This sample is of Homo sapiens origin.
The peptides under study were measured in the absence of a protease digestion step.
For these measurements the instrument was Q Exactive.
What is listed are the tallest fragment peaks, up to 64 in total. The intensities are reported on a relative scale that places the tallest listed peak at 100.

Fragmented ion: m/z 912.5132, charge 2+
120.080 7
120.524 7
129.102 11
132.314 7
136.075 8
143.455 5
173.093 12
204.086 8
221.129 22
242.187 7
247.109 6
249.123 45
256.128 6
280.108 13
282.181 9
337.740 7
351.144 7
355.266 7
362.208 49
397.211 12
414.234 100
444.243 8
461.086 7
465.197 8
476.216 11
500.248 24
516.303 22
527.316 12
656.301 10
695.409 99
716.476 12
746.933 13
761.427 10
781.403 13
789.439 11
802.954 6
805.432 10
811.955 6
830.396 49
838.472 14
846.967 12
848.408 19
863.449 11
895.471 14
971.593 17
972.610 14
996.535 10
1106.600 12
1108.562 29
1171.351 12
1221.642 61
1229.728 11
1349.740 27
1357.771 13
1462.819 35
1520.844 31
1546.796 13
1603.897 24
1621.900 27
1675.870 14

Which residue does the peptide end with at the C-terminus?
L/I, that is, leucine or isoleucine.

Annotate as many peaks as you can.
120.080 (imm F), 136.075 (imm Y), 221.129 (a2), 249.123 (b2), 362.208 (b3), 716.476 (b6), 846.967 (b14++), 1108.562 (y9), 1221.642 (y10), 1229.728 (b10), 1349.740 (y11), 1357.771 (b11), 1462.819 (y12), 1520.844 (b12), 1603.897 (b13-H2O), 1621.900 (b13)

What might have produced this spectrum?
TFIIKIIRDEQYTAL
Confidence: 99%

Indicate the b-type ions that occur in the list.
b2, b3, b6, b10, b11, b12, b13 and b14.